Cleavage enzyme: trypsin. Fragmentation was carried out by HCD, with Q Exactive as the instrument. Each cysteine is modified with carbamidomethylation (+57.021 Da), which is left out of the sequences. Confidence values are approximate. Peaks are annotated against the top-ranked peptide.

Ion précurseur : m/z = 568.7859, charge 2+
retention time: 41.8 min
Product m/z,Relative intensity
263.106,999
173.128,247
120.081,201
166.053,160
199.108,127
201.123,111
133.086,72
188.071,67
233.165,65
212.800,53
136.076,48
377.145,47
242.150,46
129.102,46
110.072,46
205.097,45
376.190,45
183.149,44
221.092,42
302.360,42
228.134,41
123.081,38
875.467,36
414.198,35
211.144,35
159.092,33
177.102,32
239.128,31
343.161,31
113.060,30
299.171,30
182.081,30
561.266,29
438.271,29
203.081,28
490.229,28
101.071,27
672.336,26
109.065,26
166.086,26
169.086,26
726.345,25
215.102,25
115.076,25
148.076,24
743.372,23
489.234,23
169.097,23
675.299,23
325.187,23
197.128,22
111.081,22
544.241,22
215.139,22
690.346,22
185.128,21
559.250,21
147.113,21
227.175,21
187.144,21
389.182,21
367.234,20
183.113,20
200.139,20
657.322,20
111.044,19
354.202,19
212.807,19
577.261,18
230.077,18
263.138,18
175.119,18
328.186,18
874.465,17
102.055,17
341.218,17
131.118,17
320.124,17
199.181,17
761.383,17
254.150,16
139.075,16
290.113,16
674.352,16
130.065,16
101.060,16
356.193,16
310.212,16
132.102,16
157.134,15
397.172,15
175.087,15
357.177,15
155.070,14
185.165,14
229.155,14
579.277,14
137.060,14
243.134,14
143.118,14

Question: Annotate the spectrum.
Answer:
  102.055 y1-CH4SO
  120.081 F immonium
  157.134 int IA-CO
  166.053 y1
  173.128 a2
  183.113 b2-H2O
  183.149 int LP-CO
  185.128 int IA
  199.108 y2-CH4SO
  200.139 int NI-CO
  201.123 b2
  211.144 int LP
  228.134 int NI
  230.077 int DN
  263.106 y2
  299.171 int NIA
  343.161 int DNI
  376.190 y3
  377.145 int FDN
  414.198 int DNIA
  490.229 int FDNI
  559.250 b5-H2O
  577.261 b5
  657.322 y6-NH3
  672.336 b6-H2O
  674.352 y6
  690.346 b6
  743.372 b7-H2O
  761.383 b7
  874.465 b8

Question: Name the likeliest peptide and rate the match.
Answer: TVFDNIALPM(ox) 99%

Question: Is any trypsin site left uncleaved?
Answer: None.

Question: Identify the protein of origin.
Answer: Methionine import ATP-binding protein MetN (metN, Q5ZUG5), residues 94 to 103.

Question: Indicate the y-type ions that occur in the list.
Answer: y1, y2, y3 and y6.

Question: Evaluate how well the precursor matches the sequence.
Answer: By calculation the m/z is 568.7864, which means an error of -1.0 ppm.